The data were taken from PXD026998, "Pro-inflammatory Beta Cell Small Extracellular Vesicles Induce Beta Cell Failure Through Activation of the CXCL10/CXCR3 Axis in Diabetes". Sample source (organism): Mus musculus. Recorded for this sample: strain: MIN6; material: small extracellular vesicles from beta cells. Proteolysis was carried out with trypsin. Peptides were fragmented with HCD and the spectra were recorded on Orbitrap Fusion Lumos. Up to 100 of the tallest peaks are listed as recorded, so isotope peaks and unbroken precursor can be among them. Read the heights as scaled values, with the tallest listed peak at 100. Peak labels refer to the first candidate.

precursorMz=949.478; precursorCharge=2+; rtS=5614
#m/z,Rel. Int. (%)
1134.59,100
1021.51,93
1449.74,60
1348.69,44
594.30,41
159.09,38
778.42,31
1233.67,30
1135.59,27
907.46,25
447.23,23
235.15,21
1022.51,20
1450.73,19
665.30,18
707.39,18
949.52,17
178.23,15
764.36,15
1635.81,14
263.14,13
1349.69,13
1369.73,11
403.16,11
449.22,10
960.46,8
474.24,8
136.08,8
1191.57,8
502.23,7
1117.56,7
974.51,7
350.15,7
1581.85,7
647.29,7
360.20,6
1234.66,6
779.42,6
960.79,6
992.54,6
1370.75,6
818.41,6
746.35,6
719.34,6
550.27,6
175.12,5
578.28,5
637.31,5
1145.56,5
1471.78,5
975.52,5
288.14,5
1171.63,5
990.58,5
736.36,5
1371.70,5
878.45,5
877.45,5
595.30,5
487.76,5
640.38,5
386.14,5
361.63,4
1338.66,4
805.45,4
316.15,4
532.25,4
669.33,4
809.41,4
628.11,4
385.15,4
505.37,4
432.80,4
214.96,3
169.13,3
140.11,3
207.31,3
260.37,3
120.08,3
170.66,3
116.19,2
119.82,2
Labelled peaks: 175.12: y1+, 360.20: y3+, 447.23: y4+, 594.30: y5+, 707.39: y6+, 778.42: y7+, 907.46: y8+, 1021.51: y9+, 1134.59: y10+, 1233.67: y11+, 1348.69: y12+, 1449.74: y13+, 1635.81: y14+, 818.41: y14++, 263.14: b2+, 449.22: b3+, 550.27: b4+, 665.30: b5+, 764.36: b6+, 877.45: b7+, 1191.57: b10+, 1117.56: y10-NH3+, 809.41: y14-H2O++, 532.25: b4-H2O+, 647.29: b5-H2O+, 746.35: b6-H2O+, 235.15: a2+, 288.14: int(WT), 316.15: int(TDV), 350.15: int(YW), 385.15: int(WTD-H2O), 403.16: int(WTD), 502.23: int(WTDV), 120.08: immonium F, 136.08: immonium Y, 159.09: immonium W, 595.30: y5+ isotope, 779.42: y7+ isotope, 878.45: b7+ isotope, 1022.51: y9+ isotope, 1135.59: y10+ isotope, 1234.66: y11+ isotope, 1349.69: y12+ isotope, 1450.73: y13+ isotope
Hits:
* VYWTDVINEAIFSANR, 0.99
Modified residues: none
Chemical formula: C87H128N22O26
Calculated monoisotopic mass: 1896.9370 Da
Protein: Low-density lipoprotein receptor (Ldlr, P35951)
Residues: 618-633
Organism: Mus musculus
Observed mass: 1896.941 Da